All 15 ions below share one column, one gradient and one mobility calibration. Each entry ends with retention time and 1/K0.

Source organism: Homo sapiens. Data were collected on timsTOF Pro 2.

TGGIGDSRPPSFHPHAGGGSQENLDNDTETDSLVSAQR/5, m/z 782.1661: 56.1 min, 1/K0 1.020
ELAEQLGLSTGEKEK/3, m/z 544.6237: 51.9 min, 1/K0 0.892
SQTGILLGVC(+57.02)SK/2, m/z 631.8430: 58.8 min, 1/K0 0.960
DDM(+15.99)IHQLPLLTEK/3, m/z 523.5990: 66.5 min, 1/K0 0.804
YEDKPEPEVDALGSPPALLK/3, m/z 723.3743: 72.5 min, 1/K0 0.922
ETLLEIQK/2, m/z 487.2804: 54.7 min, 1/K0 0.860
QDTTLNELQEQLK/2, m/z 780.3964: 65.8 min, 1/K0 1.061
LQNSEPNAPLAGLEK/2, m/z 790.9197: 57.6 min, 1/K0 1.053
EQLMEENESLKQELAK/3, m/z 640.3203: 56.8 min, 1/K0 0.942
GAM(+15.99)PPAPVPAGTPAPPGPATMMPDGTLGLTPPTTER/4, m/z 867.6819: 87.0 min, 1/K0 1.160
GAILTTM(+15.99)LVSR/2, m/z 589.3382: 60.2 min, 1/K0 0.956
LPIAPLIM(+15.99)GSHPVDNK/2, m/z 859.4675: 63.2 min, 1/K0 1.202
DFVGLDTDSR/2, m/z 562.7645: 58.1 min, 1/K0 0.911
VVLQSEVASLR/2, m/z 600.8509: 59.4 min, 1/K0 0.945
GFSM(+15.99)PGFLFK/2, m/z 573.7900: 73.7 min, 1/K0 0.905